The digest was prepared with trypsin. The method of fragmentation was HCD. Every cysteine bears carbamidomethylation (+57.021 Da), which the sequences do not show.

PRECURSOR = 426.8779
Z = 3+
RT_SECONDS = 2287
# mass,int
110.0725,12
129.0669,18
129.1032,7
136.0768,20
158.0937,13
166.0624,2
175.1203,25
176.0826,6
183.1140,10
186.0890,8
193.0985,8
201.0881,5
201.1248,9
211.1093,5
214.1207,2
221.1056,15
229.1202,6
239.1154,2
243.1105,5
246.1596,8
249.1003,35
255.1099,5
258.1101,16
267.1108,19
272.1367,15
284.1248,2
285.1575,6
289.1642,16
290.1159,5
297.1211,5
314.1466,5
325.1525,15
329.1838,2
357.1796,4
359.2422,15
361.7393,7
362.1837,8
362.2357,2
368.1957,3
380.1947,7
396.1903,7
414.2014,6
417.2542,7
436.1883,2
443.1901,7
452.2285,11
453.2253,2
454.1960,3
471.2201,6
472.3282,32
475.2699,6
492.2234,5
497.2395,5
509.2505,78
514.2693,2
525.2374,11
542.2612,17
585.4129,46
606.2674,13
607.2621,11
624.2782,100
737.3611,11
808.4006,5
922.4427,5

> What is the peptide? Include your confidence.
GAEVNALDGYNR
Posterior probability: 99%
Could also be: -

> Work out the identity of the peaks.
129.0669,b2+
136.0768,imm(Y)
158.0937,y1-NH3+
175.1203,y1+
186.0890,int NA
201.0881,int AE
201.1248,int EV-CO
211.1093,int EV-H2O
214.1207,int VN
229.1202,int EV
258.1101,b3+
272.1367,y2-NH3+
285.1575,int VNA
289.1642,y2+
329.1838,a4+
357.1796,b4+
396.1903,y7-NH3++
414.2014,int AEVN
452.2285,y3+
454.1960,b5-NH3+
471.2201,b5+
492.2234,y4-NH3+
509.2505,y4+
514.2693,a6+
525.2374,b6-NH3+
542.2612,b6+
606.2674,y5-H2O+
624.2782,y5+
737.3611,y6+
808.4006,y7+
922.4427,y8+

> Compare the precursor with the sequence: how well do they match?
The calculated m/z comes out at 426.8740, for an error of +9.2 ppm.

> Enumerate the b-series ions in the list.
b2, b3, b4, b5 and b6.